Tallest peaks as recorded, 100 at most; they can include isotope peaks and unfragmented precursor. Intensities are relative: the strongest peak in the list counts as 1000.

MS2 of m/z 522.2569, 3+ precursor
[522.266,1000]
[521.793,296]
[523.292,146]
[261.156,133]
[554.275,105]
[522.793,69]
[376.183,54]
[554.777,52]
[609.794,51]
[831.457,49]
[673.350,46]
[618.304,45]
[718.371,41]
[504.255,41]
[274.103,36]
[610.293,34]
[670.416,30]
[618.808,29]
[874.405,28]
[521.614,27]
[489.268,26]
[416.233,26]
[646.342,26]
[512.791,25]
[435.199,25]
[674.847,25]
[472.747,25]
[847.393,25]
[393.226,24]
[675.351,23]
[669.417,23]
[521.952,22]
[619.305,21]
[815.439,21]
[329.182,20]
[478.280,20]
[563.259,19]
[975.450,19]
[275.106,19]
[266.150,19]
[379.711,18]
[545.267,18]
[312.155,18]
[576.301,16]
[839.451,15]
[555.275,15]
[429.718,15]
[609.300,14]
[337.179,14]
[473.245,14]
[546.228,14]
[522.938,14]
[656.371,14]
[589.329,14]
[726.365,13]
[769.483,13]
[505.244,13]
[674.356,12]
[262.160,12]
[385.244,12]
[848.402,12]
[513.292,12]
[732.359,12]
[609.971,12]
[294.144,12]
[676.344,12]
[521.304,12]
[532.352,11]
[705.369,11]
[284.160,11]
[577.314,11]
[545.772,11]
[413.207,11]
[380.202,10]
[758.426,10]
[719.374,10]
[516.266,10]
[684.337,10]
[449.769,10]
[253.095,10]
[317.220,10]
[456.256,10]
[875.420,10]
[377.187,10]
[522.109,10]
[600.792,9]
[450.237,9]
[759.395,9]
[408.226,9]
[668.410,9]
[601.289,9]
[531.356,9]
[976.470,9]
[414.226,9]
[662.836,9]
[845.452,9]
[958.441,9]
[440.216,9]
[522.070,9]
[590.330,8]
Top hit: ESLQYRDPSIN[Deamidated]NK [90%]; or ESLQYRDPSINN[Deamidated]K [5%]
Mods: deamidation on N11
Formula: C66H105N19O25
Theoretical neutral mass: 1563.7529 Da
Precursor mass error: -2.6 ppm
Backbone bonds with an ion: 10 of 12
Peak annotations (top candidate): 261.156: y2, 262.160: y2+i, 312.155: b3-H2O, 329.182: SLQ internal, 337.179: y6²⁺, 376.183: y3, 377.187: y3+i, 413.207: DPSI internal, 435.199: YRD internal, 440.216: b4-H2O, 450.237: y11³⁺, 472.747: y8²⁺, 473.245: y8²⁺+i, 489.268: y4, 545.267: y9-H2O²⁺, 545.772: y9-H2O²⁺+i, 554.275: y9²⁺, 554.777: y9²⁺+i, 555.275: y9²⁺+2i, 563.259: QYRD internal, 576.301: y5, 609.300: y10-H2O²⁺, 609.794: y10-NH3²⁺, 610.293: y10-NH3²⁺+i, 618.304: y10²⁺, 618.808: y10²⁺+i, 619.305: y10²⁺+2i, 673.350: y6, 674.356: y6+i, 674.847: y11²⁺, 675.351: y11²⁺+i, 718.371: y12²⁺, 874.405: b7-H2O

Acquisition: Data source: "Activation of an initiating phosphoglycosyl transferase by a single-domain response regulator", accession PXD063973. Source species: Myxococcus xanthus DK 1622. Experimental condition: strain: DK1622 background; material: cells. Proteins were subjected to digestion with trypsin. Acquisition: HCD on Orbitrap Exploris 480.